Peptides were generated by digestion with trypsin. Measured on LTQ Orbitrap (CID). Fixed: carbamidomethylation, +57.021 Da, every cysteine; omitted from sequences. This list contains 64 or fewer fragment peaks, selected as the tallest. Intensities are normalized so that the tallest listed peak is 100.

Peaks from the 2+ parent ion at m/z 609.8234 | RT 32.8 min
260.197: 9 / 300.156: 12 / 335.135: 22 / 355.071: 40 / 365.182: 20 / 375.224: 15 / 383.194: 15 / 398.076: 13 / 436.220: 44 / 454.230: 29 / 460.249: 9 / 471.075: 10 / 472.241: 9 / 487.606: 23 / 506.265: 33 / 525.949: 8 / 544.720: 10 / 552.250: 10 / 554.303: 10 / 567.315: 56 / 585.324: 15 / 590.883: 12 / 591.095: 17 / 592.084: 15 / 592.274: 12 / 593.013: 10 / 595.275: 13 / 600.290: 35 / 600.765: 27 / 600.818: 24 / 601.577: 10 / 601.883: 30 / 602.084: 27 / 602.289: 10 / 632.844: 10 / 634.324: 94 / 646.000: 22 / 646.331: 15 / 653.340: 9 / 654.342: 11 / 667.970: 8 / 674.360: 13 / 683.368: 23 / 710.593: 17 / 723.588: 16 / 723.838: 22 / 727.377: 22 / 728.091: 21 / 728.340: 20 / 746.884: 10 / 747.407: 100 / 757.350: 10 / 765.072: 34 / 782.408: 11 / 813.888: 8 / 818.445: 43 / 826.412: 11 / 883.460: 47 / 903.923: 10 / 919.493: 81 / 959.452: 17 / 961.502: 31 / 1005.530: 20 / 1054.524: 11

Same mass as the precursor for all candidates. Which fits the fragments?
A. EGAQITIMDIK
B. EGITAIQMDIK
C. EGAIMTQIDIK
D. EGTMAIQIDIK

B: EGITAIQMDIK.

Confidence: near certain, 99%
What each peak is:
y(2): 260.197
b(3): 300.156
y(3): 375.224
b(4)-H2O: 383.194
b(5)-H2O: 454.230
y(8)++: 460.249
b(5): 472.241
y(4): 506.265
b(6)-H2O: 567.315
b(6): 585.324
precursor-H2O++: 600.818
y(5): 634.324
y(6): 747.407
y(7): 818.445
b(8)-H2O: 826.412
y(8): 919.493
b(9): 959.452
b(10)-H2O: 1054.524